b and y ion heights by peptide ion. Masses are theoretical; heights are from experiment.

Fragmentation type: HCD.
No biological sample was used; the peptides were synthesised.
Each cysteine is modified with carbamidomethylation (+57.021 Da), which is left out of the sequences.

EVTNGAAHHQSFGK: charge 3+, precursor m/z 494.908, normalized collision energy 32
147.113=13 [y(1)]
204.134=32 [y(2)]
229.118=14 [b(2)]
351.203=13 [y(3)]
352.180=13 [y(6)(2+)]
420.709=28 [y(7)(2+)]
438.235=20 [y(4)]
456.228=25 [y(8)(2+)]
491.746=16 [y(9)(2+)]
520.257=100 [y(10)(2+)]
566.293=18 [y(5)]
577.279=64 [y(11)(2+)]
627.802=83 [y(12)(2+)]
668.805=2 [b(13)(2+)]
677.337=4 [y(13)(2+)]
703.352=43 [y(6)]
840.411=20 [y(7)]
911.448=18 [y(8)]
982.485=3 [y(9)]
1039.507=10 [y(10)]

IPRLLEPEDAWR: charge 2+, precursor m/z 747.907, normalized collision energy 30
175.119=44 [y(1)]
367.245=13 [b(3)]
432.235=100 [y(3)]
547.262=18 [y(4)]
593.413=5 [b(5)]
642.838=28 [y(10)(2+)]
660.851=41 [b(11)(2+)]
691.365=26 [y(11)(2+)]
722.456=46 [b(6)]
773.358=56 [y(6)]
902.400=5 [y(7)]
948.551=21 [b(8)]
1015.484=13 [y(8)]
1063.578=97 [b(9)]
1128.568=21 [y(9)]
1134.615=18 [b(10)]
1320.695=13 [b(11)]

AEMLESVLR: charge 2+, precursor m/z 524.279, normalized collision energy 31
175.119=12 [y(1)]
201.087=100 [b(2)]
288.203=8 [y(2)]
332.127=30 [b(3)]
358.719=3 [y(6)(2+)]
387.271=7 [y(3)]
424.239=5 [y(7)(2+)]
445.212=3 [b(4)]
474.303=46 [y(4)]
603.346=80 [y(5)]
716.430=58 [y(6)]
847.471=60 [y(7)]
976.513=2 [y(8)]

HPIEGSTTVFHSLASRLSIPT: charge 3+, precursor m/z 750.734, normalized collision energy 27
120.066=7 [y(1)]
217.118=100 [y(2)]
235.119=35 [b(2)]
330.202=9 [y(3)]
591.336=11 [y(11)(2+)]
603.799=10 [b(11)(2+)]
647.315=16 [b(12)(2+)]
703.857=4 [b(13)(2+)]
739.375=10 [b(14)(2+)]
773.452=7 [y(7)]
844.489=14 [y(8)]
860.942=5 [b(16)(2+)]
922.463=7 [b(9)]
952.000=22 [y(18)(2+)]
957.573=8 [y(9)]
961.000=15 [b(18)(2+)]
1008.542=49 [y(19)(2+)]
1017.542=53 [b(19)(2+)]
1044.605=27 [y(10)]
1057.068=18 [y(20)(2+)]
1069.531=13 [b(10)]
1181.664=7 [y(11)]

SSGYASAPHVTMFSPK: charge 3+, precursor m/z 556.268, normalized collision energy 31
147.113=8 [y(1)]
175.071=42 [b(2)]
232.093=11 [b(3)]
244.166=45 [y(2)]
331.198=15 [y(3)]
395.156=2 [b(4)]
473.744=24 [y(8)(2+)]
478.266=5 [y(4)]
522.271=100 [y(9)(2+)]
557.789=15 [y(10)(2+)]
601.305=39 [y(11)(2+)]
609.307=6 [y(5)]
636.824=81 [y(12)(2+)]
710.354=36 [y(6)]
718.356=21 [y(13)(2+)]
746.866=41 [y(14)(2+)]
790.382=6 [y(15)(2+)]
809.423=27 [y(7)]
946.482=13 [y(8)]
1043.534=69 [y(9)]
1114.571=5 [y(10)]
1201.603=9 [y(11)]
1272.641=2 [y(12)]

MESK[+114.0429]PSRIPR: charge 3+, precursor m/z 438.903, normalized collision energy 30
175.119=3 [y(1)]
261.090=7 [b(2)]
272.172=2 [y(2)]
363.224=11 [y(6)(2+)]
385.256=1 [y(3)]
484.293=6 [y(7)(2+)]
527.809=100 [y(8)(2+)]
592.331=91 [y(9)(2+)]
725.442=2 [y(6)]

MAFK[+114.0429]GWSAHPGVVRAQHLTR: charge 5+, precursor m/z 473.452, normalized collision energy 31
175.119=5 [y(1)]
203.085=7 [b(2)]
276.167=3 [y(2)]
296.649=1 [b(4)(2+)]
389.251=3 [y(3)]
411.911=27 [y(11)(3+)]
457.597=7 [y(12)(3+)]
481.276=2 [y(13)(3+)]
490.791=3 [y(8)(2+)]
510.287=13 [y(14)(3+)]
526.310=1 [y(4)]
540.325=2 [y(9)(2+)]
568.836=18 [y(10)(2+)]
572.313=6 [y(15)(3+)]
591.320=34 [y(16)(3+)]
617.362=100 [y(11)(2+)]
672.033=7 [y(17)(3+)]
685.892=12 [y(12)(2+)]
721.410=6 [y(13)(2+)]
764.926=14 [y(14)(2+)]
857.966=4 [y(15)(2+)]
886.477=5 [y(16)(2+)]

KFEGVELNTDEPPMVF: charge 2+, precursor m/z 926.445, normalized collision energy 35
166.086=16 [y(1)]
265.155=27 [y(2)]
276.171=4 [b(2)]
405.213=14 [b(3)]
459.240=2 [b(8)(2+)]
462.235=3 [b(4)]
493.248=15 [y(4)]
509.764=2 [b(9)(2+)]
561.303=28 [b(5)]
567.277=2 [b(10)(2+)]
590.301=100 [y(5)]
631.799=3 [b(11)(2+)]
680.325=7 [b(12)(2+)]
690.346=16 [b(6)]
728.851=7 [b(13)(2+)]
803.430=19 [b(7)]
917.473=10 [b(8)]
1018.520=6 [b(9)]
1133.547=15 [b(10)]
1262.590=29 [b(11)]

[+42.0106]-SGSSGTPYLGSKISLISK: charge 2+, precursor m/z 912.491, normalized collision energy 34
147.113=25 [y(1)]
187.071=7 [b(2)]
234.145=100 [y(2)]
274.103=72 [b(3)]
347.229=24 [y(3)]
361.135=15 [b(4)]
418.157=18 [b(5)]
460.313=12 [y(4)]
519.205=48 [b(6)]
523.334=16 [y(10)(2+)]
547.345=33 [y(5)]
604.866=10 [y(11)(2+)]
653.392=74 [y(12)(2+)]
660.429=18 [y(6)]
703.916=9 [y(13)(2+)]
732.427=6 [y(14)(2+)]
779.321=6 [b(8)]
788.524=11 [y(7)]
875.556=13 [y(8)]
932.578=66 [y(9)]
1045.662=34 [y(10)]
1208.725=11 [y(11)]
1305.778=94 [y(12)]
1463.847=8 [y(14)]